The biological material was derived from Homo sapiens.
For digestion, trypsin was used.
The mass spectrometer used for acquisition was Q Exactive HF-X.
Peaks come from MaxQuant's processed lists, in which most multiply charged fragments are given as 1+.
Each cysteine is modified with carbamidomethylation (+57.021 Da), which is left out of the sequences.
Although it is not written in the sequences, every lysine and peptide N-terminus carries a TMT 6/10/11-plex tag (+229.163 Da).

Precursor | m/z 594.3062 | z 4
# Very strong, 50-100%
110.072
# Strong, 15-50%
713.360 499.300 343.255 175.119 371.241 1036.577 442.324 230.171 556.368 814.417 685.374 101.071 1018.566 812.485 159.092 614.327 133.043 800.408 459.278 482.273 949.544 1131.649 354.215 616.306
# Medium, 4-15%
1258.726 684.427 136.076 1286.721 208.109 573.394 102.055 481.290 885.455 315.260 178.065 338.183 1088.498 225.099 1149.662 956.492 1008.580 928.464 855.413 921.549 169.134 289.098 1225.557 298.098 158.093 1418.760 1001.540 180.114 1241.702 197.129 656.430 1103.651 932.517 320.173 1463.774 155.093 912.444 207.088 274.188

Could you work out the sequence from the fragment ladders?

The precursor is at m/z 594.3062, its charge is 4+, and its neutral mass is 2373.196 Da.

The y ions, taken from the C-terminus, build up from water plus a proton (19.018):
y1 175.119: +156.101 = R
y2 274.188: +99.069 = V
y3 371.241: +97.053 = P
y4 499.300: +128.059 = Q
y5 614.327: +115.027 = D
y6 800.408: +186.081 = W
y7 928.464: +128.056 = Q
y8 1088.498: +160.034 = C(+57.02)
y9 1225.557: +137.059 = H
Last y -> MH+ (whole peptide): 1148.65 = a stretch of undetermined residues

The b series goes from the N-terminus, and its starting value is a proton (1.007):
b1 343.255: +342.248 = L/I with the terminal +229.16
b2 442.324: +99.069 = V
b3 556.368: +114.044 = N
b4 684.427: +128.059 = Q
b5 812.485: +128.058 = Q
b6 949.544: +137.059 = H
b7 1036.577: +87.033 = S
b8 1149.662: +113.085 = L/I
b9 1286.721: +137.059 = H

The peptide that matches is LVNQQHSLHCQWDQPVR, with a calculated mass of 2373.196 Da. The steps do not tell L from I, so the letters chosen there are not shown by the ladders.

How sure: very high
Fragment assignments: y1 at 175.119; y2 at 274.188; y3 at 371.241; y4 at 499.300; y5 at 614.327; y6 at 800.408; y7 at 928.464; y8 at 1088.498; y9 at 1225.557; b1 at 343.255; b2 at 442.324; b3 at 556.368; b4 at 684.427; b5 at 812.485; b6 at 949.544; b7 at 1036.577; b8 at 1149.662; b9 at 1286.721; y1-NH3 at 158.093; y3-NH3 at 354.215; y4-H2O at 481.290; y4-NH3 at 482.273; b6-NH3 at 932.517; b7-H2O at 1018.566; b8-H2O at 1131.649; a1 at 315.260; a4 at 656.430; a6 at 921.549; a7 at 1008.580; a9 at 1258.726; internal PV-CO at 169.134; internal PV at 197.129; internal HS-H2O at 207.088; internal HS at 225.099; internal CQ at 289.098; internal HC at 298.098; internal HSL-H2O at 320.173; internal HSL at 338.183; immonium Q at 101.071; immonium H at 110.072; immonium C(cam) at 133.043; immonium W at 159.092; whole tag at 230.171